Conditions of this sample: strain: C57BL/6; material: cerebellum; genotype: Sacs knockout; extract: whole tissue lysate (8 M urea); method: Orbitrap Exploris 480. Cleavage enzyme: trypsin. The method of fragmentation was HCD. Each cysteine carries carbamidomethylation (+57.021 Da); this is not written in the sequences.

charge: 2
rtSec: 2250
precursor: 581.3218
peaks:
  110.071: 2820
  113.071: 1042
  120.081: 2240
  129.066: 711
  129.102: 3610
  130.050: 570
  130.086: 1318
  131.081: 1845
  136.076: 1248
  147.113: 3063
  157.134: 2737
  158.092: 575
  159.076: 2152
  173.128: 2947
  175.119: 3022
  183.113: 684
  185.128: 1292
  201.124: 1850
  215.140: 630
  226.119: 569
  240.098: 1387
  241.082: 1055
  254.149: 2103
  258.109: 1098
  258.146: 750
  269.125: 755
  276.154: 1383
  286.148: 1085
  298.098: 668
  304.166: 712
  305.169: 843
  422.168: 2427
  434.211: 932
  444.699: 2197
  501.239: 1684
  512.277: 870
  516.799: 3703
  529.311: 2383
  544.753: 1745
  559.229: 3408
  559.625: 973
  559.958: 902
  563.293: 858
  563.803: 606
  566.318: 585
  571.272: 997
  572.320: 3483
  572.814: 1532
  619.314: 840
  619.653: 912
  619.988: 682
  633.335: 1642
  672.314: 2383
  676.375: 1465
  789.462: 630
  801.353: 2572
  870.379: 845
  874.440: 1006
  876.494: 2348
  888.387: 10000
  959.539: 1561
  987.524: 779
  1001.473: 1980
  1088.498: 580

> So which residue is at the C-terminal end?
It is arginine (R).

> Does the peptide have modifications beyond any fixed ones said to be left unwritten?
No modification to report.

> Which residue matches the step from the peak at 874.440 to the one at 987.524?
A residue mass of 113.084, that of leucine or isoleucine (L/I), matches the observed gap of 113.084.

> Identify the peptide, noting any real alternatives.
ERSLFPGSLR
Match probability: 0.99

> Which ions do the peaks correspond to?
120.081 [imm(F)]; 158.092 [y1-NH3]; 175.119 [y1]; 258.146 [int GSL]; 269.125 [b2-NH3]; 286.148 [b2]; 512.277 [y5-NH3]; 516.799 [y9²⁺]; 529.311 [y5]; 572.320 [precursor-H2O²⁺]; 572.814 [precursor-NH3²⁺]; 633.335 [b5]; 676.375 [y6]; 789.462 [y7]; 874.440 [b8]; 876.494 [y8]; 987.524 [b9]

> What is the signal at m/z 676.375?
At m/z 676.375 the ion is y6, which denotes the last 6 residues (FPGSLR), charge 1+.

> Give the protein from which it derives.
Rho guanine nucleotide exchange factor 33 (ARHGEF33, A8MVX0, Homo sapiens), residues 305 to 314; number of other genes with the same peptide: 1.

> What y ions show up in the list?
y1, y5, y6, y7, y8 and y9.